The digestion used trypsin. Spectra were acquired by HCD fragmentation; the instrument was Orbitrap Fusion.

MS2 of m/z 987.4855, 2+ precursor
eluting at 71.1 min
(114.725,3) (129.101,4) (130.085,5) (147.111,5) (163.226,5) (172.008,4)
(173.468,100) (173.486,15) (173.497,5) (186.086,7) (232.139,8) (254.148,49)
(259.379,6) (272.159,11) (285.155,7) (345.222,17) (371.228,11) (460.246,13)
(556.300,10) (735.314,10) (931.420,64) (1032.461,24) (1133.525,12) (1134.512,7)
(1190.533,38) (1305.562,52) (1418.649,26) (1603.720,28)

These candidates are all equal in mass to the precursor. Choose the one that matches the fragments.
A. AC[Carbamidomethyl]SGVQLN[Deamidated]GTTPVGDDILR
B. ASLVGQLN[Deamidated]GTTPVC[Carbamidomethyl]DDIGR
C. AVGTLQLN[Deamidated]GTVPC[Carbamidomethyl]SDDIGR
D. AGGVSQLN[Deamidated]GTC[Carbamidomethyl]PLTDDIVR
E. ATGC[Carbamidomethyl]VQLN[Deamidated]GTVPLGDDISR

Answer: B

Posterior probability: 0.99
Assigned peaks: internal GQ at 186.086 | y2 at 232.139 | b3-H2O at 254.148 | b3 at 272.159 | internal VGQ at 285.155 | y3 at 345.222 | b4 at 371.228 | y4 at 460.246 | b6 at 556.300 | y6 at 735.314 | y8 at 931.420 | y9 at 1032.461 | y10 at 1133.525 | y11 at 1190.533 | y12 at 1305.562 | y13 at 1418.649 | y15 at 1603.720